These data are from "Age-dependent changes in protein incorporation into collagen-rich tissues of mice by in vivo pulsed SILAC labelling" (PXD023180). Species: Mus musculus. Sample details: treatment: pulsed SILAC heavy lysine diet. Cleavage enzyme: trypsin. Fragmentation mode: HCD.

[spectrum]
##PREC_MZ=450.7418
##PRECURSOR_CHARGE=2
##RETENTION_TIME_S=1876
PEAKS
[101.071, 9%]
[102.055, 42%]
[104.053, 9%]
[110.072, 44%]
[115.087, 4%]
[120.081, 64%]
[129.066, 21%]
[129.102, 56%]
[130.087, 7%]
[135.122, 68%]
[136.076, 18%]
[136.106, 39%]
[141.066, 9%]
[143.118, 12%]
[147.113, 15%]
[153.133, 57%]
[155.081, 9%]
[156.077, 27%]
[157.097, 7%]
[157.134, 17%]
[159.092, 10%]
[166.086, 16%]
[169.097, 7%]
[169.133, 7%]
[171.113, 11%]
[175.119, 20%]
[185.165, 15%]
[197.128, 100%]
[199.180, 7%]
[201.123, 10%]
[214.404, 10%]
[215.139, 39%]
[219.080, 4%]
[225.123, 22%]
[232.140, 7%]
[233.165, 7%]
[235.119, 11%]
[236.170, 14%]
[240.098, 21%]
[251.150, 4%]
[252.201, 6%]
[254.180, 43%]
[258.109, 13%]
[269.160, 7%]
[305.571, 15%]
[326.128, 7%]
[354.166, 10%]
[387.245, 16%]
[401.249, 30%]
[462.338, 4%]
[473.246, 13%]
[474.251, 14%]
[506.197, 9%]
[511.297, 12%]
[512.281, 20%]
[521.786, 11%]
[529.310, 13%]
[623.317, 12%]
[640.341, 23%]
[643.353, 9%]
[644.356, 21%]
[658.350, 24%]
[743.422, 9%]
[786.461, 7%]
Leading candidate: ELEQFTK(+6)
Chance of being right: 0.99
Lower-ranked matches: none
PTMs: a heavy SILAC label on K7 | Elemental formula: C34[13C]6H63N9O14 | Monoisotopic mass: 899.4696 Da | Precursor error: -0.6 ppm | Share of listed intensity explained: 43% | Backbone bonds with an ion: 5 of 6 | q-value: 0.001 | Protein's organism: Mus musculus | Measured neutral mass: 899.469 Da | Residues whose order the peaks leave open: E1-L2
Marked peaks:
ion	m/z
y1-H2O	135.12
immonium F	120.08
y1	153.13
y2	254.18
a1	102.06
y1-NH3	136.11
a2	215.14
y3	401.25
y5	658.35
y5-H2O	640.34
b2-H2O	225.12
y4-NH3	512.28
y2-H2O	236.17
y4	529.31
y4-H2O	511.30
b3-H2O	354.17
immonium Q	101.07